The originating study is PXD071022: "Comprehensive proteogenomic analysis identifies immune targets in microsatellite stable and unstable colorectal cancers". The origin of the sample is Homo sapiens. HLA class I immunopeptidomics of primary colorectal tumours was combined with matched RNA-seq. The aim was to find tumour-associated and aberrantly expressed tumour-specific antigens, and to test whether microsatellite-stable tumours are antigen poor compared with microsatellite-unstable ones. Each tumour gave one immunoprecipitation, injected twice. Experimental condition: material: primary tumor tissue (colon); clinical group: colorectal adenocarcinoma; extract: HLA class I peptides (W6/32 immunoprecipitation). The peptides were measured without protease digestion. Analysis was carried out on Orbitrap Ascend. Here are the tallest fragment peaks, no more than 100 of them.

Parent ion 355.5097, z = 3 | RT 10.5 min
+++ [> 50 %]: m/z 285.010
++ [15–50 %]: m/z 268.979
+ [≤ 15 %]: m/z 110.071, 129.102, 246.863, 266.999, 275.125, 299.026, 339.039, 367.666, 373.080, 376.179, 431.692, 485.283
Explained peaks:
110.071,immonium H
275.125,b2
367.666,b6 2+
431.692,b7 2+
Best match: HHHHGQQAL - 0.90
Formula: C45H65N19O12 | Precursor error: +1.2 ppm | Matched intensity: 5% | Cleavages seen: 3 of 8 | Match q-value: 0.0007 | Species: Homo sapiens | Precursor neutral mass: 1063.507 Da | Order taken from the database: H3-Q6, A8-L9